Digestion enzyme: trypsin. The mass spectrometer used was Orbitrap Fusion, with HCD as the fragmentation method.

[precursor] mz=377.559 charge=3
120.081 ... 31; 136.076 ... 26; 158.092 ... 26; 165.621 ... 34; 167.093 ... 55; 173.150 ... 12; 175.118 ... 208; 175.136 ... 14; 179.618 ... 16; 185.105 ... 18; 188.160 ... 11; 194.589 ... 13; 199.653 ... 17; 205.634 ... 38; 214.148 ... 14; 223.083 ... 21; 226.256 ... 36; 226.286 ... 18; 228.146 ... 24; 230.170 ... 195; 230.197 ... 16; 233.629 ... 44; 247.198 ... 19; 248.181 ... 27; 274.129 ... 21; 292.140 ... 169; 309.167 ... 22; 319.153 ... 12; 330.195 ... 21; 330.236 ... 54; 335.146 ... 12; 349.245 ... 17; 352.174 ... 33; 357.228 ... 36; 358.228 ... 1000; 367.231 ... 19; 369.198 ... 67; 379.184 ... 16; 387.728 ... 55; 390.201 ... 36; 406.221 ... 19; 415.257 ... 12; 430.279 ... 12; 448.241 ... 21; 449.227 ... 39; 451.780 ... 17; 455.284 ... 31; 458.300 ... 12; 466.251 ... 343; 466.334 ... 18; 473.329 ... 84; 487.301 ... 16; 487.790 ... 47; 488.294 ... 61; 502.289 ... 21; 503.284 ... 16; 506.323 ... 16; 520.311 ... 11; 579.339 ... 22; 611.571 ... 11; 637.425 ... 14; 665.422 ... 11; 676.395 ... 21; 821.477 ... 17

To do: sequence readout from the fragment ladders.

Given a precursor m/z of 377.559 and a charge of 3+, the neutral mass equals 1129.655 Da.

The y series is read from the C-terminus and starts from water plus a proton (19.018):
y1 175.118: +156.100 = R
y2 369.198: +194.080 = H(+57.02)
y3 466.251: +97.053 = P
y4 579.339: +113.088 = L/I
y5 676.395: +97.056 = P
Intact peptide (MH+) less the final y ion: 454.27 = a gap (could be P + Q, after taking off the terminal +229.16, in either order)

Take a proton (1.007) as the start and read the b series from the N-terminus:
b1 358.228: +357.221 = Q with the terminal +229.16
b2 455.284: +97.056 = P
b4 665.422: +210.138 = a gap (could be L/I + P, in either order)
From the last b ion to the whole peptide (MH+ - H2O): 447.23 = a gap that this step does not resolve

For the matched peptide, (tmt)-QPPLPH(cam)R, the calculated mass is 1129.656 Da. These steps cannot tell L from I.

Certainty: 90%
Fragment ions: y1-NH3 (158.092) | y1 (175.118) | y2++ (185.105) | cleaved tag (230.170) | y3++ (233.629) | internal PH(cam) (292.140) | a1 (330.236) | y2-NH3 (352.174) | b1 (358.228) | y2 (369.198) | y3-H2O (448.241) | y3-NH3 (449.227) | b2 (455.284) | y3 (466.251) | y4 (579.339) | a4 (637.425) | b4 (665.422) | y5 (676.395)